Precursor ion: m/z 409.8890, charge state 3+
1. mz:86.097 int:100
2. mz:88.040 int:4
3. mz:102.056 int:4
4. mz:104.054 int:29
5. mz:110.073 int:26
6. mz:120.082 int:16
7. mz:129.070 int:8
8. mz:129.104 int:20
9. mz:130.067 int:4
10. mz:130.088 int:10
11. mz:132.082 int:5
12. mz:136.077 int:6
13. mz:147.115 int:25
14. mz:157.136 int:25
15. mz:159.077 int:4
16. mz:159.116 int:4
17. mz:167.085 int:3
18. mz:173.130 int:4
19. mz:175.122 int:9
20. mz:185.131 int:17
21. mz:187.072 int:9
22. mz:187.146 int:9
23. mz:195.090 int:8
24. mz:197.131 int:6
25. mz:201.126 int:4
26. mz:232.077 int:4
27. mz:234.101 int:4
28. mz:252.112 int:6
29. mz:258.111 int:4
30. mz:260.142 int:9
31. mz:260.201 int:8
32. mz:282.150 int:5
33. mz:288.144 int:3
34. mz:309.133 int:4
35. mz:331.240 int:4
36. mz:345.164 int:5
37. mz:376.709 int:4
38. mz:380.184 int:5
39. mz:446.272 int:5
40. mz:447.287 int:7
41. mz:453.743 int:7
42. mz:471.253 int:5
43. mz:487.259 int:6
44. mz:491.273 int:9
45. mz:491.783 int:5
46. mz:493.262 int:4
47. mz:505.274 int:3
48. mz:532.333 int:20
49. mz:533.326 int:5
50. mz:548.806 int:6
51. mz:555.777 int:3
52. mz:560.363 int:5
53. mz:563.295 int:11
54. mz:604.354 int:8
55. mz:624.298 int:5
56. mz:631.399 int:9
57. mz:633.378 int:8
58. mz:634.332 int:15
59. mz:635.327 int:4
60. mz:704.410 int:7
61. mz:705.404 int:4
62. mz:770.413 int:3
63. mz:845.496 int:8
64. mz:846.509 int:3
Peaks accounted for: 86.10 L/I immonium; 104.05 M immonium; 110.07 H immonium; 129.10 y1-H2O; 130.09 y1-NH3; 147.12 y1; 157.14 internal-AL-CO; 185.13 internal-AL; 195.09 internal-GH; 232.08 internal-C[Carbamidomethyl]A; 252.11 internal-GGH; 260.20 y2; 309.13 internal-GGHG; 331.24 y3; 345.16 internal-IC[Carbamidomethyl]A; 491.27 y4; 491.78 y9 2+; 548.81 y11 2+; 604.35 y5; 624.30 b7; 845.50 y8
Shortlist:
1. MGGHGALIC[Carbamidomethyl]ALK (near certain, 99%)
Modified residues: carbamidomethylation on C9; Share of listed intensity explained: 55%; Cleavages seen: 8 of 11; Protein match: S-formylglutathione hydrolase (ESD, P10768); Protein's organism: Homo sapiens; Measured neutral mass: 1226.645 Da; Order not fixed by the main ion series: G5-L7

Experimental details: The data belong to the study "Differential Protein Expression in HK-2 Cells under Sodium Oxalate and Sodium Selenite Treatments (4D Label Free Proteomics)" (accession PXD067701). Origin (species): Homo sapiens. Recorded for this sample: strain: HK-2; material: cells; treatment: sodium oxalate. enzyme=trypsin. Fragmentation: HCD; instrument: Q Exactive.